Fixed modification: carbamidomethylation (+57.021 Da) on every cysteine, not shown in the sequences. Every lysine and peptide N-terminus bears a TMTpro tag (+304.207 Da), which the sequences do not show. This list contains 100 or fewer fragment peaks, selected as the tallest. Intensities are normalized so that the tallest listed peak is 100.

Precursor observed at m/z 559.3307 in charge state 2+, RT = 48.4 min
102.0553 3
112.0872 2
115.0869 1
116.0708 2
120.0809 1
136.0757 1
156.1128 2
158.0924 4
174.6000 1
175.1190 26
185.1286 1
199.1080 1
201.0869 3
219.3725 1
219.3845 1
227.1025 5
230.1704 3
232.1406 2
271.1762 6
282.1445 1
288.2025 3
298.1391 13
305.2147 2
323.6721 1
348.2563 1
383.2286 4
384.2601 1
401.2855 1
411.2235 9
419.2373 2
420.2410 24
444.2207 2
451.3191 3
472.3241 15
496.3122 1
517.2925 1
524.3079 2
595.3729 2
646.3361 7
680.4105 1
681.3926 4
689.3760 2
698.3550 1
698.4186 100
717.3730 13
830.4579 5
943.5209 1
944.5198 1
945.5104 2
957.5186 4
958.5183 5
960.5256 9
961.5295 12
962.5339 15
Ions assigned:
175.1190,y1 +R
288.2025,y2 +L
401.2855,y3 +L
472.3241,y4 +A
698.4186,y6 +PE
420.2410,b1 +D
517.2925,b2 +P
646.3361,b3 +E
717.3730,b4 +A
830.4579,b5 +L
158.0924,y1-17
271.1762,y2-17
384.2601,y3-17
680.4105,y6-18
681.3926,y6-17
689.3760,a4
185.1286,internal AL
199.1080,internal PE-28
201.0869,internal EA
227.1025,internal PE
298.1391,internal PEA
411.2235,internal PEAL
524.3079,internal PEALL
102.0553,imm. E
112.0872,imm. R-17
305.2147,cleaved tag
Matches:
* DPEALLR [low, 60%]
* DPEAIIR [very low, 35%]
These differ only by I and L, which have the same mass.
Measured neutral mass: 1116.647 Da

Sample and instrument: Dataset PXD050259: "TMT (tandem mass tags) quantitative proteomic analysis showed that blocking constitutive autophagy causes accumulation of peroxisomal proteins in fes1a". The sample is from Arabidopsis thaliana. Sample conditions: material: seedlings; medium: MS solid medium. Digestion protease: trypsin. Fragmentation by HCD; spectra measured on Q Exactive HF.